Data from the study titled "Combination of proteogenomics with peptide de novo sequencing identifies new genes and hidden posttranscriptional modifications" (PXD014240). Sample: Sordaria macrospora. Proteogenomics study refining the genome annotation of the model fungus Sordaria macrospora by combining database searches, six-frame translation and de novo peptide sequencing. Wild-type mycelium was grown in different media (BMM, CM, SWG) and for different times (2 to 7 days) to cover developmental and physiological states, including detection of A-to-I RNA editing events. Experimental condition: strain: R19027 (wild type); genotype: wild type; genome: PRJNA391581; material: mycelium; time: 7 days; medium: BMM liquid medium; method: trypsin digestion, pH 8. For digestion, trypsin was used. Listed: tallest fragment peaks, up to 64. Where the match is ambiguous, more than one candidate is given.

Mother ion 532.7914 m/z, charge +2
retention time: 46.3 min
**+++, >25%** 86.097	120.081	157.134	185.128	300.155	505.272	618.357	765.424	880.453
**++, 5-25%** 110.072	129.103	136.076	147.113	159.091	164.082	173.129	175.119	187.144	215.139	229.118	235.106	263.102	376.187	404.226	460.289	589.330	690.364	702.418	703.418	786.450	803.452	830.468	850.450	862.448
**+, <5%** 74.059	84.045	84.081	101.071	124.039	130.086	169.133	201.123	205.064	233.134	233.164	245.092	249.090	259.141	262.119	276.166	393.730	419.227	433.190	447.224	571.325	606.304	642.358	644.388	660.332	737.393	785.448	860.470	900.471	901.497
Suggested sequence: AIDFLTQTR (0.99)
Modified residues: none; Formula: C47H77N13O15; Precursor error: +1.9 ppm; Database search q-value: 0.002; Source protein: CRAL-TRIO domain-containing protein (SMACR_05913, A0A8S8ZZF9); Protein positions: 369-377; Termini: one end was not made by the enzyme; Order not fixed by the main ion series: A1-I2
Explained peaks: 175.119: y(1) | 276.166: y(2) | 404.226: y(3) | 505.272: y(4) | 618.357: y(5) | 765.424: y(6) | 880.453: y(7) | 185.128: b(2) | 300.155: b(3) | 447.224: b(4) | 259.141: y(2)-NH3 | 862.448: y(7)-H2O | 157.134: a(2) | 419.227: a(4) | 187.144: int LT-CO | 201.123: int ID-CO | 215.139: int LT | 229.118: int ID | 235.106: int DF-CO | 263.102: int DF | 376.187: int IDF | 74.059: T immonium | 84.045: Q-NH3 immonium | 86.097: L/I immonium | 101.071: Q immonium | 120.081: F immonium